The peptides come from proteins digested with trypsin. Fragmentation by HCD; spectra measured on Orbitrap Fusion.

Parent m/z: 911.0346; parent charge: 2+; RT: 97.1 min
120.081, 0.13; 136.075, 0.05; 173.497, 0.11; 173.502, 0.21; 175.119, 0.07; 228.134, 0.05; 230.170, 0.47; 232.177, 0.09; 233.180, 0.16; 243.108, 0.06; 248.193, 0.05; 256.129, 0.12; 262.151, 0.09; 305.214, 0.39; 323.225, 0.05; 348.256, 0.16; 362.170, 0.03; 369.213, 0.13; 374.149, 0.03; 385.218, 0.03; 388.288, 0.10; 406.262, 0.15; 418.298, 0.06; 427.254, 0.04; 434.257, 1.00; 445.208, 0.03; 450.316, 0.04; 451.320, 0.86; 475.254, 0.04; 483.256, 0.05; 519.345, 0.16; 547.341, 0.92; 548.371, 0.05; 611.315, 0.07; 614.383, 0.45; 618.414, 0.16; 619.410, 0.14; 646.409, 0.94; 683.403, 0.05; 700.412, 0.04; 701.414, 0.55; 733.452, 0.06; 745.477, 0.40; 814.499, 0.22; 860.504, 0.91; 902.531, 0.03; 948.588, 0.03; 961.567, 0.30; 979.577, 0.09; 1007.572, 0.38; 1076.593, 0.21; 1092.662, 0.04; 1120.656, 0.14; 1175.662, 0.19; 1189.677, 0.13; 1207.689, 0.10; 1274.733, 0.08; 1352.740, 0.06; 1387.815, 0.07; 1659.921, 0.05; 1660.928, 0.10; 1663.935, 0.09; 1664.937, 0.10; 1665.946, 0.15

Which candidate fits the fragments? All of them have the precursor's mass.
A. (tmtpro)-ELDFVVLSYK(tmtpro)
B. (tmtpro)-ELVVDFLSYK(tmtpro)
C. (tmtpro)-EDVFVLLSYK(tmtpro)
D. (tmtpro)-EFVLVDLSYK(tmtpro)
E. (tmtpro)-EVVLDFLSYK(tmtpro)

Choice B, (tmtpro)-ELVVDFLSYK(tmtpro). Series b and y, matched ions: 11 for A, 17 for B, 9 for C, 9 for D and 14 for E.

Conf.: 0.99
What each peak is: 434.257: b1, 646.409: b3, 547.341: b2, 860.504: b5, 451.320: y1, 701.414: y3, 614.383: y2, 745.477: b4, 305.214: intact tag, 1007.572: b6, 961.567: y5, 814.499: y4, 1076.593: y6, 1175.662: y7, 519.345: a2, 618.414: a3, 406.262: a1, 1120.656: b7, 120.081: imm. F, 1189.677: b8-H2O, 1207.689: b8, 979.577: a6, 1274.733: y8, 1387.815: y9, 1352.740: b9-H2O, 136.075: imm. Y, 683.403: y3-H2O, 1092.662: a7, 475.254: int(VDFL), 427.254: int(LVVD), 362.170: int(VDF)